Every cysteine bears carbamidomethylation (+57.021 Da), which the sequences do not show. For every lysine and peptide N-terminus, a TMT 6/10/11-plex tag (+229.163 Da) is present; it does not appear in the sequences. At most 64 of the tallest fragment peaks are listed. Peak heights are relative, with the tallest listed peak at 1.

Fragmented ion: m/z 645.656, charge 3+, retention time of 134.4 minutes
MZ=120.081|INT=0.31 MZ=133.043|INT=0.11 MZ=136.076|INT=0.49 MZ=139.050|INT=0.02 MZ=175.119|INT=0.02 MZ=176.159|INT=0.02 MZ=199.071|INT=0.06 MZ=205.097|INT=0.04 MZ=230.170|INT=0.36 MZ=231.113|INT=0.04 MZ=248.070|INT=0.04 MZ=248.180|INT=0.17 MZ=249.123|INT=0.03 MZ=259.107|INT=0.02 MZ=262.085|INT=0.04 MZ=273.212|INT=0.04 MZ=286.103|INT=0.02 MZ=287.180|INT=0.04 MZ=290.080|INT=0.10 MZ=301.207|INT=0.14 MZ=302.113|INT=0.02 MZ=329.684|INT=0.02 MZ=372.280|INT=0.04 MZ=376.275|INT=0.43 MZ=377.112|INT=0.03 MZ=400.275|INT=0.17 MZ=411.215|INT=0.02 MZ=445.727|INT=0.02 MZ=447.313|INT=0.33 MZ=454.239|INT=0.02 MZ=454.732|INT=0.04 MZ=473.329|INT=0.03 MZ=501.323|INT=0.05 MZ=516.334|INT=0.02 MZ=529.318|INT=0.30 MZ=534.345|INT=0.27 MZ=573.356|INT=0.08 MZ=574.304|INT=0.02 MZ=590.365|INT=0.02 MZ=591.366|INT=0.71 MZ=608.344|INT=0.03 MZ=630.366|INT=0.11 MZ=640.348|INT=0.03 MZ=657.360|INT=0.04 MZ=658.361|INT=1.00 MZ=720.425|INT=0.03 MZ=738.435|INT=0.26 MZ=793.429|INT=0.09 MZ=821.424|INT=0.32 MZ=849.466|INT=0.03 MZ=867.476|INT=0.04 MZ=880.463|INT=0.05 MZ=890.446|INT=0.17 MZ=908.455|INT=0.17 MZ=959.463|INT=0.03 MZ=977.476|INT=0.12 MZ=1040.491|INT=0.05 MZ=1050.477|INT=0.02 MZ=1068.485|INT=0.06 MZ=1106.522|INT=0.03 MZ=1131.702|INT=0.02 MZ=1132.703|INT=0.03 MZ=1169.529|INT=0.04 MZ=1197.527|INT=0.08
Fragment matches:
- 376.275: y1
- 447.313: y2
- 534.345: y3
- 591.366: y4
- 738.435: y5
- 867.476: y6
- 301.207: b1
- 400.275: b2
- 529.318: b3
- 658.361: b4
- 821.424: b5
- 908.455: b6
- 1068.485: b7
- 1197.527: b8
- 516.334: y3-H2O
- 573.356: y4-H2O
- 287.180: y4-H2O 2+
- 720.425: y5-H2O
- 849.466: y6-H2O
- 640.348: b4-H2O
- 890.446: b6-H2O
- 1050.477: b7-H2O
- 273.212: a1
- 372.280: a2
- 501.323: a3
- 630.366: a4
- 793.429: a5
- 880.463: a6
- 1040.491: a7
- 1169.529: a8
- 205.097: int FG
- 248.070: int SC
- 262.085: int CE-CO
- 290.080: int CE
- 377.112: int SCE
- 120.081: imm. F
- 133.043: imm. C(cam)
- 136.076: imm. Y
- 230.170: tag ion
Match: AVEEYSCEFGSAK [99%]
Modifications: only the fixed ones
Calculated monoisotopic mass: 1933.9497 Da
Explained intensity: 88%
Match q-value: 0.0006
Protein's organism: Homo sapiens
Measured neutral mass: 1933.946 Da
Order taken from the database: none

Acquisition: The biological material was derived from Homo sapiens. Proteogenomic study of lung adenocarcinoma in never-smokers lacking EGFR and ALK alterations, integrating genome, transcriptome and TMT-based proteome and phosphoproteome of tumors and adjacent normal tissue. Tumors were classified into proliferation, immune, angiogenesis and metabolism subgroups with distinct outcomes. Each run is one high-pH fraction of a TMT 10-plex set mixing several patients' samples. Experimental condition: material: lung tissue; clinical group: never-smoker lung adenocarcinoma without EGFR or ALK alteration; extract: tryptic peptides, high-pH reversed-phase fraction, global proteome; fraction: 1. Protease used: trypsin. Acquisition details: instrument Q Exactive, fragmentation HCD.